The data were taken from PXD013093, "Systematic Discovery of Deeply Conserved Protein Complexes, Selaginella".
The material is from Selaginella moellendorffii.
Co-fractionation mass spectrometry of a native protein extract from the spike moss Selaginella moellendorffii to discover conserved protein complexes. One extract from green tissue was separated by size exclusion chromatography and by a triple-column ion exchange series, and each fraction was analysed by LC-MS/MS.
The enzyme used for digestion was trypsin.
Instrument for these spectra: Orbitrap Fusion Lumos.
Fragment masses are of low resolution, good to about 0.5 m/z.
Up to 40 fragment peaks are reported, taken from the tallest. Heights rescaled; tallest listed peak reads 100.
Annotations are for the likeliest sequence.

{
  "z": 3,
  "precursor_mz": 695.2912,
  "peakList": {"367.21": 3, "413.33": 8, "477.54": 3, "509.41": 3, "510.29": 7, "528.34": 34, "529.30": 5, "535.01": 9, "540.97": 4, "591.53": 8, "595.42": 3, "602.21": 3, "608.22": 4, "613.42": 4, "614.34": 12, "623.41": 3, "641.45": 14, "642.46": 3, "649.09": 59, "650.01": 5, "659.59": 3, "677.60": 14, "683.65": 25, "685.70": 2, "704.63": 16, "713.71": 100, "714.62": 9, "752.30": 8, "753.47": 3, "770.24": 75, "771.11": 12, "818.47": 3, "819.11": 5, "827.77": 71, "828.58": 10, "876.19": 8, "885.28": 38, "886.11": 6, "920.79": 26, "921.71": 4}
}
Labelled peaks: 713.71 (y12 2+), 770.24 (y13 2+ or b7-H2O), 827.77 (y14 2+ or b15-H2O 2+), 649.09 (y11 2+), 885.28 (y15 2+ or b8-H2O), 920.79 (y16 2+), 614.34 (y16 3+), 535.01 (y9 2+), 591.53 (y10 2+), 509.41 (y4)
Possible peptides: {"EDADDLEDLDAEDEPQHK": "99%"}
Formula: C84H126N22O40
Theoretical neutral mass: 2082.8502 Da
Precursor error: +0.8 ppm
Explained intensity: 64%
Backbone bonds with an ion: 6 of 17
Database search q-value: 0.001
Protein: Protein disulfide-isomerase (SELMODRAFT_422791, D8SJJ7)
Species: Selaginella moellendorffii
Stretches of unproven order: E1-D2, A3-L6, D10-E14, P15-K18